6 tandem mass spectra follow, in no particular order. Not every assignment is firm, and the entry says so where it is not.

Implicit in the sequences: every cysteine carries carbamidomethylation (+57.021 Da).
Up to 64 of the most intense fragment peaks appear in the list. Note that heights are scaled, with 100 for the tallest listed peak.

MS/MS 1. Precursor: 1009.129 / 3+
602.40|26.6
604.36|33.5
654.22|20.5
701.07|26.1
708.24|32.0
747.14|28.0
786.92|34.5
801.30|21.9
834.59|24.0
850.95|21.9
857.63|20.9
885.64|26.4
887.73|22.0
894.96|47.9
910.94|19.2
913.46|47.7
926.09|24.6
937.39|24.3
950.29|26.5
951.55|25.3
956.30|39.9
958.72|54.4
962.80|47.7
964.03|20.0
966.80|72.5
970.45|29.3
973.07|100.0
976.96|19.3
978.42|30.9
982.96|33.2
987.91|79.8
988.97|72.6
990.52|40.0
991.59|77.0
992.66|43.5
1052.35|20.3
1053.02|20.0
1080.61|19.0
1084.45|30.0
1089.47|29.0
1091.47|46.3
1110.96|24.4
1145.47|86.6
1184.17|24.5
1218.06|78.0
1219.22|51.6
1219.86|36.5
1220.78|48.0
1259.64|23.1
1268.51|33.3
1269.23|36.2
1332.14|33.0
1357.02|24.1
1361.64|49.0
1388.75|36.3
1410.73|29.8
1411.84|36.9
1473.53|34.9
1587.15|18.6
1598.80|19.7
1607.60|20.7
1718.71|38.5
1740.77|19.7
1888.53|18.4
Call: no confident match
Observed mass: 3024.365 Da

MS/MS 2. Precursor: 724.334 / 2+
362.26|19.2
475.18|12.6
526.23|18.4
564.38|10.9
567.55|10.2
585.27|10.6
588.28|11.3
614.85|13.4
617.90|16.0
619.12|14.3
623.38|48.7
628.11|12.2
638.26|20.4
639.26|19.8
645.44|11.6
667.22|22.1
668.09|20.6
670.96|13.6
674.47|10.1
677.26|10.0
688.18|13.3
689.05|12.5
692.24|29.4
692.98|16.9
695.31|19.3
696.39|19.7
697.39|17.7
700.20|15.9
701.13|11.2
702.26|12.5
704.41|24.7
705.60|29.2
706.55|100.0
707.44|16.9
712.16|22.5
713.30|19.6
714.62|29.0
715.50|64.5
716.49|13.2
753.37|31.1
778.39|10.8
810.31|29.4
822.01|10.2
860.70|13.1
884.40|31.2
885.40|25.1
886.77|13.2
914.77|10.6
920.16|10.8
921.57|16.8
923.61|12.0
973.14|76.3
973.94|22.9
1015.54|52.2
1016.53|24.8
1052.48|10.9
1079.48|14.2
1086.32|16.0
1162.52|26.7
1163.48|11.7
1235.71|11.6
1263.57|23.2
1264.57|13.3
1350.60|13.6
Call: PSTFMMDYLSQK
Probability: 0.99
Monoisotopic mass: 1446.6523 Da
Observed mass: 1446.653 Da
Annotation:
362.26|19.2 (y3)
475.18|12.6 (y4)
526.23|18.4 (unknown)
564.38|10.9 (b5)
567.55|10.2 (unknown)
585.27|10.6 (unknown)
588.28|11.3 (unknown)
614.85|13.4 (unknown)
617.90|16.0 (unknown)
619.12|14.3 (unknown)
623.38|48.7 (y10-18^2)
628.11|12.2 (unknown)
638.26|20.4 (y5)
639.26|19.8 (unknown)
645.44|11.6 (unknown)
667.22|22.1 (unknown)
668.09|20.6 (unknown)
670.96|13.6 (unknown)
674.47|10.1 (unknown)
677.26|10.0 (b6-18)
688.18|13.3 (unknown)
689.05|12.5 (unknown)
692.24|29.4 (unknown)
692.98|16.9 (unknown)
695.31|19.3 (b6)
696.39|19.7 (unknown)
697.39|17.7 (unknown)
700.20|15.9 (unknown)
701.13|11.2 (unknown)
702.26|12.5 (unknown)
704.41|24.7 (unknown)
705.60|29.2 (unknown)
706.55|100.0 (unknown)
707.44|16.9 (unknown)
712.16|22.5 (unknown)
713.30|19.6 (unknown)
714.62|29.0 (unknown)
715.50|64.5 (precursor-18^2)
716.49|13.2 (unknown)
753.37|31.1 (y6)
778.39|10.8 (unknown)
810.31|29.4 (b7)
822.01|10.2 (unknown)
860.70|13.1 (unknown)
884.40|31.2 (y7)
885.40|25.1 (unknown)
886.77|13.2 (unknown)
914.77|10.6 (unknown)
920.16|10.8 (unknown)
921.57|16.8 (unknown)
923.61|12.0 (unknown)
973.14|76.3 (unknown)
973.94|22.9 (unknown)
1015.54|52.2 (y8)
1016.53|24.8 (y8 iso1)
1052.48|10.9 (unknown)
1079.48|14.2 (unknown)
1086.32|16.0 (unknown)
1162.52|26.7 (y9)
1163.48|11.7 (y9 iso1)
1235.71|11.6 (unknown)
1263.57|23.2 (y10)
1264.57|13.3 (y10 iso1)
1350.60|13.6 (y11)

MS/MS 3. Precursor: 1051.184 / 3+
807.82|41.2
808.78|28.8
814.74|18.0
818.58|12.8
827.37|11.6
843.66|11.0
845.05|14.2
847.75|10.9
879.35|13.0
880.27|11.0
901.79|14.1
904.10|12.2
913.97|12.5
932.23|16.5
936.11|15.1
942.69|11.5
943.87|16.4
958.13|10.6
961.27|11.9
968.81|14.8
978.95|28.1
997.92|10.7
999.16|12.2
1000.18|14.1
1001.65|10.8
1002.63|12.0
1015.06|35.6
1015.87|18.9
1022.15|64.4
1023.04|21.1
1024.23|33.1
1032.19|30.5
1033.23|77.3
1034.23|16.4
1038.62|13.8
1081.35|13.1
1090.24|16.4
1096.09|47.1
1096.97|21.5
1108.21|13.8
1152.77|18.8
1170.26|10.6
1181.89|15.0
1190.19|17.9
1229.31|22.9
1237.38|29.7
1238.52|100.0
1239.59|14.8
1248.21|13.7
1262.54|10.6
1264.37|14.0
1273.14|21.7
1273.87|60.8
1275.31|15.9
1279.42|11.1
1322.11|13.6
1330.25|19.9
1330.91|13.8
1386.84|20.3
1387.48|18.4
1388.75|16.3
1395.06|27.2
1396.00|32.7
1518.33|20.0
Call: DFVENAN(deam)GLFSAQAAPKPPPALYAATEGM(ox)R with an M+1 precursor
Probability: 0.30
Alternatives: DFVENANGLFSAQAAPKPPPALYAATEGM(ox)R with an M+2 precursor (prob. 0.15); DFVENANGLFSAQ(deam)AAPKPPPALYAATEGM(ox)R with an M+1 precursor (prob. 0.15); DFVEN(deam)ANGLFSAQAAPKPPPALYAATEGM(ox)R with an M+1 precursor (prob. 0.05)
Observed mass: 3150.530 Da (M+1 peak)
Annotation (top candidate):
807.82|41.2 (y15^2)
808.78|28.8 (unknown)
814.74|18.0 (unknown)
818.58|12.8 (unknown)
827.37|11.6 (unknown)
843.66|11.0 (y16^2)
845.05|14.2 (unknown)
847.75|10.9 (unknown)
879.35|13.0 (unknown)
880.27|11.0 (unknown)
901.79|14.1 (unknown)
904.10|12.2 (unknown)
913.97|12.5 (unknown)
932.23|16.5 (unknown)
936.11|15.1 (unknown)
942.69|11.5 (unknown)
943.87|16.4 (unknown)
958.13|10.6 (unknown)
961.27|11.9 (unknown)
968.81|14.8 (unknown)
978.95|28.1 (b19^2 or y19^2)
997.92|10.7 (unknown)
999.16|12.2 (unknown)
1000.18|14.1 (unknown)
1001.65|10.8 (unknown)
1002.63|12.0 (unknown)
1015.06|35.6 (unknown)
1015.87|18.9 (unknown)
1022.15|64.4 (y20^2)
1023.04|21.1 (unknown)
1024.23|33.1 (unknown)
1032.19|30.5 (unknown)
1033.23|77.3 (unknown)
1034.23|16.4 (unknown)
1038.62|13.8 (unknown)
1081.35|13.1 (unknown)
1090.24|16.4 (unknown)
1096.09|47.1 (unknown)
1096.97|21.5 (unknown)
1108.21|13.8 (unknown)
1152.77|18.8 (unknown)
1170.26|10.6 (unknown)
1181.89|15.0 (unknown)
1190.19|17.9 (unknown)
1229.31|22.9 (unknown)
1237.38|29.7 (unknown)
1238.52|100.0 (y24^2)
1239.59|14.8 (unknown)
1248.21|13.7 (unknown)
1262.54|10.6 (unknown)
1264.37|14.0 (unknown)
1273.14|21.7 (unknown)
1273.87|60.8 (y25^2)
1275.31|15.9 (unknown)
1279.42|11.1 (unknown)
1322.11|13.6 (unknown)
1330.25|19.9 (unknown)
1330.91|13.8 (y26^2)
1386.84|20.3 (unknown)
1387.48|18.4 (unknown)
1388.75|16.3 (unknown)
1395.06|27.2 (unknown)
1396.00|32.7 (unknown)
1518.33|20.0 (y29^2)

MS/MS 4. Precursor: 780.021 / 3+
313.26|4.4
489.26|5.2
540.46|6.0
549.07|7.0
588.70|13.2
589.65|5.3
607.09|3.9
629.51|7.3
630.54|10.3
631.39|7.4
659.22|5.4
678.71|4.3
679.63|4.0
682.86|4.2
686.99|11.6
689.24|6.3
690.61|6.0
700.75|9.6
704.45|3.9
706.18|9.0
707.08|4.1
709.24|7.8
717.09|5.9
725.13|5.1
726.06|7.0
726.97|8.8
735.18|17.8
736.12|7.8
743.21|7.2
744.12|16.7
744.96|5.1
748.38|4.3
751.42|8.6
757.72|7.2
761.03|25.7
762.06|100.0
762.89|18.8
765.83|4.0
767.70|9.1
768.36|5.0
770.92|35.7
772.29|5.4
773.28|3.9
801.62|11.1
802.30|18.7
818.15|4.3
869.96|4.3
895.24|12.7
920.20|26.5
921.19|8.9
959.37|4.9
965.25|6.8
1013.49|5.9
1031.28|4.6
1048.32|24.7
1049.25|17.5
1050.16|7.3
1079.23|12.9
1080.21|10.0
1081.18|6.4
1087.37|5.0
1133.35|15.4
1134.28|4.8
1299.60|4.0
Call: SGFEGAWTENPLQFDNSYFK with an M+1 precursor
Probability: 0.90
Monoisotopic mass: 2336.0386 Da
Observed mass: 2337.041 Da (M+1 peak)
Annotation:
313.26|4.4 (unknown)
489.26|5.2 (unknown)
540.46|6.0 (unknown)
549.07|7.0 (b6)
588.70|13.2 (b11^2)
589.65|5.3 (unknown)
607.09|3.9 (unknown)
629.51|7.3 (unknown)
630.54|10.3 (unknown)
631.39|7.4 (unknown)
659.22|5.4 (unknown)
678.71|4.3 (unknown)
679.63|4.0 (unknown)
682.86|4.2 (unknown)
686.99|11.6 (y11^2)
689.24|6.3 (unknown)
690.61|6.0 (unknown)
700.75|9.6 (unknown)
704.45|3.9 (unknown)
706.18|9.0 (unknown)
707.08|4.1 (unknown)
709.24|7.8 (b13^2)
717.09|5.9 (b7-18)
725.13|5.1 (unknown)
726.06|7.0 (unknown)
726.97|8.8 (unknown)
735.18|17.8 (b7)
736.12|7.8 (b7 iso1)
743.21|7.2 (unknown)
744.12|16.7 (unknown)
744.96|5.1 (unknown)
748.38|4.3 (unknown)
751.42|8.6 (y12^2)
757.72|7.2 (unknown)
761.03|25.7 (unknown)
762.06|100.0 (unknown)
762.89|18.8 (unknown)
765.83|4.0 (unknown)
767.70|9.1 (unknown)
768.36|5.0 (unknown)
770.92|35.7 (unknown)
772.29|5.4 (unknown)
773.28|3.9 (unknown)
801.62|11.1 (unknown)
802.30|18.7 (y13^2)
818.15|4.3 (b8-18)
869.96|4.3 (unknown)
895.24|12.7 (y14^2)
920.20|26.5 (y7)
921.19|8.9 (y7 iso1)
959.37|4.9 (unknown)
965.25|6.8 (b9)
1013.49|5.9 (unknown)
1031.28|4.6 (y8-17)
1048.32|24.7 (y8)
1049.25|17.5 (y8 iso1)
1050.16|7.3 (unknown)
1079.23|12.9 (b10)
1080.21|10.0 (b10 iso1)
1081.18|6.4 (unknown)
1087.37|5.0 (unknown)
1133.35|15.4 (unknown)
1134.28|4.8 (unknown)
1299.60|4.0 (unknown)

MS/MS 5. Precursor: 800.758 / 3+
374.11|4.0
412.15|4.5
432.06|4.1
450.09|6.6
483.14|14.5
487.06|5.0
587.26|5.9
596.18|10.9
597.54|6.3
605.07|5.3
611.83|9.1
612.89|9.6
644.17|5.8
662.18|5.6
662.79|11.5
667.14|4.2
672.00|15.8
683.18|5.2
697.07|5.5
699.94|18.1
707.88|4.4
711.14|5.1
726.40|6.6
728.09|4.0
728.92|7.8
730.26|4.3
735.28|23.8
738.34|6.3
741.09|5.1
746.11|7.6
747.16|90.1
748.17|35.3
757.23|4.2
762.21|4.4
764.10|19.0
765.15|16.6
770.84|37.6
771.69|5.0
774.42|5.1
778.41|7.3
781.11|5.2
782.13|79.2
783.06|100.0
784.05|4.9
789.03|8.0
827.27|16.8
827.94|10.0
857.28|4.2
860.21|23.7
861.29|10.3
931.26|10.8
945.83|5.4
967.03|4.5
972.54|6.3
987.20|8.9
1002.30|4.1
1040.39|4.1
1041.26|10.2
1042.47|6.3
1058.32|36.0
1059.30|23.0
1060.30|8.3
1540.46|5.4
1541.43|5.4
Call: PVNFTADELAPSVGAAIPTVFQR
Probability: 0.90
Monoisotopic mass: 2399.2485 Da
Observed mass: 2399.252 Da
Annotation:
374.11|4.0 (y6^2)
412.15|4.5 (unknown)
432.06|4.1 (y3-18)
450.09|6.6 (y3)
483.14|14.5 (unknown)
487.06|5.0 (unknown)
587.26|5.9 (unknown)
596.18|10.9 (unknown)
597.54|6.3 (unknown)
605.07|5.3 (unknown)
611.83|9.1 (unknown)
612.89|9.6 (unknown)
644.17|5.8 (unknown)
662.18|5.6 (b13-18^2)
662.79|11.5 (unknown)
667.14|4.2 (unknown)
672.00|15.8 (y13^2)
683.18|5.2 (unknown)
697.07|5.5 (unknown)
699.94|18.1 (b14^2)
707.88|4.4 (unknown)
711.14|5.1 (unknown)
726.40|6.6 (unknown)
728.09|4.0 (b7-17)
728.92|7.8 (unknown)
730.26|4.3 (unknown)
735.28|23.8 (b15^2)
738.34|6.3 (unknown)
741.09|5.1 (unknown)
746.11|7.6 (unknown)
747.16|90.1 (y6)
748.17|35.3 (y6 iso1)
757.23|4.2 (unknown)
762.21|4.4 (unknown)
764.10|19.0 (y15^2)
765.15|16.6 (unknown)
770.84|37.6 (b16^2)
771.69|5.0 (unknown)
774.42|5.1 (unknown)
778.41|7.3 (unknown)
781.11|5.2 (unknown)
782.13|79.2 (unknown)
783.06|100.0 (unknown)
784.05|4.9 (unknown)
789.03|8.0 (unknown)
827.27|16.8 (b17^2)
827.94|10.0 (unknown)
857.28|4.2 (unknown)
860.21|23.7 (y7)
861.29|10.3 (y7 iso1)
931.26|10.8 (y8)
945.83|5.4 (unknown)
967.03|4.5 (unknown)
972.54|6.3 (unknown)
987.20|8.9 (b9)
1002.30|4.1 (y9)
1040.39|4.1 (unknown)
1041.26|10.2 (b10-17 or y10-18)
1042.47|6.3 (unknown)
1058.32|36.0 (b10)
1059.30|23.0 (unknown)
1060.30|8.3 (unknown)
1540.46|5.4 (b16)
1541.43|5.4 (b16 iso1)

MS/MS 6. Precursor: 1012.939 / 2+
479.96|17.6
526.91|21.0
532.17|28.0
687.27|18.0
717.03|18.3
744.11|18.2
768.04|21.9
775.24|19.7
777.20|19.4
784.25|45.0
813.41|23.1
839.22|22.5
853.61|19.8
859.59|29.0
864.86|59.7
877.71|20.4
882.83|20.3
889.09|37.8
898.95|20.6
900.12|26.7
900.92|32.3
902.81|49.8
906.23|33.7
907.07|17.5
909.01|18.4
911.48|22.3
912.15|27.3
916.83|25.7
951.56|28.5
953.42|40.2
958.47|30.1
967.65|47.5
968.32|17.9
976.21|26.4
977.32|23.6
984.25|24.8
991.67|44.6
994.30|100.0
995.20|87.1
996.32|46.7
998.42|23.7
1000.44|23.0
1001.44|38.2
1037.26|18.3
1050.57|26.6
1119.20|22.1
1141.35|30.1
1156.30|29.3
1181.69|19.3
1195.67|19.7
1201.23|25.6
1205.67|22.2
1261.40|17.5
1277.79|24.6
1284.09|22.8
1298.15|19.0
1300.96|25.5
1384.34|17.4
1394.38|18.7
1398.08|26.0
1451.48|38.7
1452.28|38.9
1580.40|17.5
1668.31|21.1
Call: PFISEGEDLMMENADNGR
Probability: 0.70
Observed mass: 2023.863 Da
Annotation:
479.96|17.6 (unknown)
526.91|21.0 (unknown)
532.17|28.0 (y5)
687.27|18.0 (unknown)
717.03|18.3 (unknown)
744.11|18.2 (unknown)
768.04|21.9 (unknown)
775.24|19.7 (y7)
777.20|19.4 (unknown)
784.25|45.0 (unknown)
813.41|23.1 (unknown)
839.22|22.5 (unknown)
853.61|19.8 (unknown)
859.59|29.0 (unknown)
864.86|59.7 (unknown)
877.71|20.4 (unknown)
882.83|20.3 (unknown)
889.09|37.8 (unknown)
898.95|20.6 (unknown)
900.12|26.7 (unknown)
900.92|32.3 (unknown)
902.81|49.8 (unknown)
906.23|33.7 (y8)
907.07|17.5 (y8 iso1)
909.01|18.4 (unknown)
911.48|22.3 (unknown)
912.15|27.3 (unknown)
916.83|25.7 (unknown)
951.56|28.5 (unknown)
953.42|40.2 (unknown)
958.47|30.1 (unknown)
967.65|47.5 (unknown)
968.32|17.9 (unknown)
976.21|26.4 (unknown)
977.32|23.6 (unknown)
984.25|24.8 (unknown)
991.67|44.6 (unknown)
994.30|100.0 (unknown)
995.20|87.1 (unknown)
996.32|46.7 (unknown)
998.42|23.7 (unknown)
1000.44|23.0 (unknown)
1001.44|38.2 (unknown)
1037.26|18.3 (y9)
1050.57|26.6 (unknown)
1119.20|22.1 (unknown)
1141.35|30.1 (unknown)
1156.30|29.3 (unknown)
1181.69|19.3 (unknown)
1195.67|19.7 (unknown)
1201.23|25.6 (unknown)
1205.67|22.2 (unknown)
1261.40|17.5 (unknown)
1277.79|24.6 (unknown)
1284.09|22.8 (unknown)
1298.15|19.0 (unknown)
1300.96|25.5 (unknown)
1384.34|17.4 (unknown)
1394.38|18.7 (y12)
1398.08|26.0 (unknown)
1451.48|38.7 (y13)
1452.28|38.9 (unknown)
1580.40|17.5 (y14)
1668.31|21.1 (unknown)

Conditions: Species: Ceratopteris richardii. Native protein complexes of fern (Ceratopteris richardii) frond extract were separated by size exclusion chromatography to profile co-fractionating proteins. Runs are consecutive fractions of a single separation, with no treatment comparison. Protein digestion was performed with trypsin. Note that the instrument was Orbitrap Fusion. Fragment m/z values are accurate only to about 0.5.